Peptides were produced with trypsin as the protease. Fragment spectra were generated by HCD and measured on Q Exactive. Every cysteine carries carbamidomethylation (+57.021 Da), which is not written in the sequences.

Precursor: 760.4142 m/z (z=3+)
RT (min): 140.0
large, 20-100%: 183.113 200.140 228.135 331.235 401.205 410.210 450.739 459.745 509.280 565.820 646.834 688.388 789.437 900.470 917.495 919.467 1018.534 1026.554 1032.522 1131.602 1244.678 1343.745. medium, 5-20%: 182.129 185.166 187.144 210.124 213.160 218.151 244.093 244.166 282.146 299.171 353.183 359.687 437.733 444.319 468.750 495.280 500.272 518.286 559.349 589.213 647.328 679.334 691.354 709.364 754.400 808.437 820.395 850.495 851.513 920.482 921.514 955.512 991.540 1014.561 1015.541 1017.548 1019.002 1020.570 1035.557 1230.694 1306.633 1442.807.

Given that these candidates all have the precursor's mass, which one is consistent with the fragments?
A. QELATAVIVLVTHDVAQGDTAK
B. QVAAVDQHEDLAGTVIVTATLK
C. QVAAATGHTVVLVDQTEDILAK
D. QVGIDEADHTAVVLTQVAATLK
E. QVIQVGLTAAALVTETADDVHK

C - QVAAATGHTVVLVDQTEDILAK.

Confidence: 99%
Peak identities: internal VL-CO at 185.166 | a2 at 200.140 | b2-H2O at 210.124 | internal VL at 213.160 | y2 at 218.151 | b2 at 228.135 | internal DQ at 244.093 | b3-NH3 at 282.146 | b3 at 299.171 | y3 at 331.235 | b4-NH3 at 353.183 | b8-H2O++ at 359.687 | b9-H2O++ at 410.210 | y4 at 444.319 | y8-NH3++ at 450.739 | b10-H2O++ at 459.745 | b10++ at 468.750 | b11-H2O++ at 509.280 | b11++ at 518.286 | y5 at 559.349 | b12-H2O++ at 565.820 | y6 at 688.388 | y7 at 789.437 | b9-NH3 at 820.395 | y8-NH3 at 900.470 | y8 at 917.495 | b10-NH3 at 919.467 | y18++ at 955.512 | b11-H2O at 1017.548 | b11-NH3 at 1018.534 | y20++ at 1026.554 | y9 at 1032.522 | b11 at 1035.557 | y10 at 1131.602 | b13-NH3 at 1230.694 | y11 at 1244.678 | y12 at 1343.745 | y13 at 1442.807